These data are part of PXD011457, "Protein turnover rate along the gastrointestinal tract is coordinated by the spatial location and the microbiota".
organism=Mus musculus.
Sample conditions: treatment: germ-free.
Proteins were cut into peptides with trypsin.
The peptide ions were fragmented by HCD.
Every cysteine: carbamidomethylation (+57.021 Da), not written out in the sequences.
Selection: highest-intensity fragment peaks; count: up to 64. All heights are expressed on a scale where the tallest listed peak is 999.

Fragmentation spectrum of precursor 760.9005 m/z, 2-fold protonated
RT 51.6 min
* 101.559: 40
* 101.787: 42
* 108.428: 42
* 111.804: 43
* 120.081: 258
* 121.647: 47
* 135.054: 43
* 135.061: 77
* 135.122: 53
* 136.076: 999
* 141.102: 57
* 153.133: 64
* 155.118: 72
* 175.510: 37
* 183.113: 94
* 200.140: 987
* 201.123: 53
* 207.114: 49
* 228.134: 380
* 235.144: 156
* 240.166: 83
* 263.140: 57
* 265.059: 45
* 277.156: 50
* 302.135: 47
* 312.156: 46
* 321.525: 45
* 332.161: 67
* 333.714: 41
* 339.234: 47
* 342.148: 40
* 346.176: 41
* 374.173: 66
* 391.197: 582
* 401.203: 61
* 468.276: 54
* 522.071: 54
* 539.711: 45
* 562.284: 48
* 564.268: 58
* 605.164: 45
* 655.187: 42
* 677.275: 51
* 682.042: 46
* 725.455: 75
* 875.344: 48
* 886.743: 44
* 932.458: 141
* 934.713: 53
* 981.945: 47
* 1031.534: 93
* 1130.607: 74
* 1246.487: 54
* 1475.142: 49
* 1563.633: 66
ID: NLYVVTEAYEVSK(+6) (99%)
Modified residues: a heavy SILAC label on K13
Molecular formula: C63[13C]6H107N15O23
Monoisotopic mass: 1519.7866 Da
Precursor error: -0.1 ppm
Explained intensity: 66%
Bond coverage: 7 of 12
Neutral mass: 1519.786 Da
What each peak is: y1-H2O = 135.122, imm Y = 136.076, y1 = 153.133, int VT-H2O = 183.113, a2 = 200.140, int VT = 201.123, b2 = 228.134, int YV-CO = 235.144, y2 = 240.166, int YV = 263.140, int LY = 277.156, int TEA = 302.135, y3 = 339.234, b3-NH3 = 374.173, b3 = 391.197, int VTEA = 401.203, y4 = 468.276, y9 = 1031.534, y10 = 1130.607